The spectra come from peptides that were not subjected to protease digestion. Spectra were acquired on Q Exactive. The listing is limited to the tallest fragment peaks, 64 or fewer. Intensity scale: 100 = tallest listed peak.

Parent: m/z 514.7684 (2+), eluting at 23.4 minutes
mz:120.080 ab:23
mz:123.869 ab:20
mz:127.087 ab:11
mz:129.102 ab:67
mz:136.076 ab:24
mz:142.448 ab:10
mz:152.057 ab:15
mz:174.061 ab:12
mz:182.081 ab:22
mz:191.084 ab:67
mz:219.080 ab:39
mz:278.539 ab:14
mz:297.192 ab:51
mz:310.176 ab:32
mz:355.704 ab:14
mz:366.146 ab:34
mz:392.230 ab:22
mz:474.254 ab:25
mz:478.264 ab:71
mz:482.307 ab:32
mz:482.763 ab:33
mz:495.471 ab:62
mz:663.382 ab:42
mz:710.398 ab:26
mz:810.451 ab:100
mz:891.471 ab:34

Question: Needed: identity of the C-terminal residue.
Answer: Y, that is, tyrosine.

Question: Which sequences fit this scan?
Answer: M[Oxidation]AFGKPAKY (confidence 0.99)

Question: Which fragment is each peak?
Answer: y1 (182.081), y2 (310.176), y4 (478.264), y6 (663.382), y7 (810.451), b2 (219.080), b3 (366.146), a2 (191.084), parent-64(2+) (482.763), internal KPA (297.192), Imm-F (120.080), Imm-Y (136.076)

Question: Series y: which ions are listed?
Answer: y1, y2, y4, y6 and y7.

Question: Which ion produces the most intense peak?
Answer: You are looking at y7 at m/z 810.451, which corresponds to the last 7 residues (FGKPAKY), charge 1+.

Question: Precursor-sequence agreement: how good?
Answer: With a calculated m/z of 514.7653, the error comes to +6.0 ppm.

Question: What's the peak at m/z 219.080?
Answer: That peak, m/z 219.080, is b2: the first 2 residues (MA), charge 1+.